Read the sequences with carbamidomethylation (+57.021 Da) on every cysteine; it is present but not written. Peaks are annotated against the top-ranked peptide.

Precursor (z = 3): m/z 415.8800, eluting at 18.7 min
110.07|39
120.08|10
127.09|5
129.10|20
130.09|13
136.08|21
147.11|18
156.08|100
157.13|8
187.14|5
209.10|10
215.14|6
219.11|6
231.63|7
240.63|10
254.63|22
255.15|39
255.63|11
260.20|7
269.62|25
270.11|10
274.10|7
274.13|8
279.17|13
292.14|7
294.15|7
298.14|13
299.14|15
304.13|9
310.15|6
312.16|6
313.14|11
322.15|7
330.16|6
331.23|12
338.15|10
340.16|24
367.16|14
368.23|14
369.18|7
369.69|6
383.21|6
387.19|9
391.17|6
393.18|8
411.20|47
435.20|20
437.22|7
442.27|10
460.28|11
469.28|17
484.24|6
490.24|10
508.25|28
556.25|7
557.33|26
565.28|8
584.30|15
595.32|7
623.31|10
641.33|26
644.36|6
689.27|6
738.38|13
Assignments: {"156.08": "y1", "255.15": "y2", "368.23": "y3", "469.28": "y4", "584.30": "y5", "641.33": "y6", "738.38": "y7", "369.69": "y7 2+", "340.16": "b3", "411.20": "b4", "508.25": "b5", "254.63": "b5 2+", "623.31": "y6-H2O", "322.15": "b3-H2O", "393.18": "b4-H2O", "490.24": "b5-H2O", "294.15": "b6-H2O 2+", "383.21": "a4", "187.14": "int(TL-CO)", "209.10": "int(HA)", "215.14": "int(TL)", "270.11": "int(PGD)", "274.10": "int(GDT)", "292.14": "int(THA-H2O)", "310.15": "int(THA)", "312.16": "int(DTL-H2O)", "330.16": "int(DTL)", "367.16": "int(PPGD)", "387.19": "int(GDTL)", "484.24": "int(PGDTL)", "110.07": "immonium H"}
Peptide call: TTHAPPGDTLVH (prob. 99%)
Mods: none
Molecular formula: C54H84N16O18
Calculated mass: 1244.6149 Da
Precursor mass error: +2.6 ppm
Cleavages seen: 9 of 11
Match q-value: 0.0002
Precursor neutral mass: 1244.618 Da
Stretches of unproven order: T1-H3

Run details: Experimental condition: run type: standard; material: synthetic tryptic peptide pool. Fragmentation: HCD; instrument: Orbitrap Fusion ETD. These are synthetic peptides, not a digest.